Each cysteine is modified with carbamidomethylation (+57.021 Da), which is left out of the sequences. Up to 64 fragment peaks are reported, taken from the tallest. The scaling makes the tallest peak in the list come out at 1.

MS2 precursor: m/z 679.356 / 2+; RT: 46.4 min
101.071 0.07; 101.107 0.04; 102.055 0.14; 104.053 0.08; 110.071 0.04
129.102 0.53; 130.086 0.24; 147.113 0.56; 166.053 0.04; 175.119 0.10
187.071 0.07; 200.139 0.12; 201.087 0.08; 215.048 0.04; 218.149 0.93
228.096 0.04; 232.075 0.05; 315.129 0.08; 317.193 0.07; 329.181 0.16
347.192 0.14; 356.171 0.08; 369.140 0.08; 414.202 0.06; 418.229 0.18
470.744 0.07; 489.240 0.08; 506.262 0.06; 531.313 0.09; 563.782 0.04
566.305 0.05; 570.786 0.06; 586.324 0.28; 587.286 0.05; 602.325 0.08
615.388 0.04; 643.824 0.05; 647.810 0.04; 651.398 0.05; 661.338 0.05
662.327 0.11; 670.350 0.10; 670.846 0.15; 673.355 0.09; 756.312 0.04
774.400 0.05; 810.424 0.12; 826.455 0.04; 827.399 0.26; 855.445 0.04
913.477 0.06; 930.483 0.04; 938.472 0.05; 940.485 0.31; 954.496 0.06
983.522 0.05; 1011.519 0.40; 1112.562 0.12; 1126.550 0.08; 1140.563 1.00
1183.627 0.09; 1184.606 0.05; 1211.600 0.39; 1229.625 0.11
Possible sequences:
- ADQIRNELAEAK, 0.99
Mods: none
Calculated monoisotopic mass: 1356.6997 Da
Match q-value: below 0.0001
Precursor neutral mass: 1356.697 Da
Assigned peaks: y1 +K 147.11, y2 +A 218.15, y3 +E 347.19, y4 +A 418.23, y5 +L 531.31, y7 +NE 774.40, y10²⁺ +QIR 586.32, b2 +AD 187.07, b3 +Q 315.13, b7 827.40, b7²⁺ 414.20, b8 +L 940.49, b8²⁺ 470.74, b9 +A 1011.52, b9²⁺ 506.26, b10 +E 1140.56, b10²⁺ 570.79, b11 +A 1211.60, y1-H2O 129.10, y1-NH3 130.09, y2-H2O 200.14, y3-H2O 329.18, y8-NH3 913.48, b5-H2O 566.31, a9 983.52, a10 1112.56, prec-H2O²⁺ 670.35, prec-NH3²⁺ 670.85, internal AE 201.09, imm Q 101.07, imm K 101.11, imm E 102.06

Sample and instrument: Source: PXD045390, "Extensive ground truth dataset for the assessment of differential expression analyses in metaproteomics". Protein cleavage by trypsin. Instrument: Orbitrap Exploris 480, HCD.